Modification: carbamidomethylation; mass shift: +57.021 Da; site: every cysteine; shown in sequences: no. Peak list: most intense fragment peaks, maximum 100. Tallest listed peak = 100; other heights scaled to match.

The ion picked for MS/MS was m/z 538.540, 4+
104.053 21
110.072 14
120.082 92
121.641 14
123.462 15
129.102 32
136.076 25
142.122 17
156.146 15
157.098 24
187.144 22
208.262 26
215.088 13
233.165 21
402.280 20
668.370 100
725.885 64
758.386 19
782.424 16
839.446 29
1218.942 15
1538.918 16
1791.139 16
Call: LTMQNLN[Deamidated]DRLASYLDKVR [85%]; alternatively ITMQNLN[Deamidated]DRLASYLDKVR [5%]
Mods: deamidation on N7
Residues whose order the peaks leave open: L1-Q4, D8-D15, K16-R18
Peaks accounted for, assuming the first:
| m/z | ion |
|---|---|
| 668.37 | y11^2 |
| 725.89 | y12^2 |
| 839.45 | y14^2 |
| 136.08 | imm. Y |
| 187.14 | a2 |
| 104.05 | imm. M |
| 402.28 | y3 |
| 782.42 | y13^2 |

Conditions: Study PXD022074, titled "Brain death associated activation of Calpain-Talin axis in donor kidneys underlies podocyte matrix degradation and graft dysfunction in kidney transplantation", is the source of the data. The analysed material came from Homo sapiens. Sample details: run type: fraction series; material: kidney cortex biopsy, pooled; fraction: gel slice 15. Peptides were produced with trypsin as the protease. Acquisition was done on Q Exactive HF.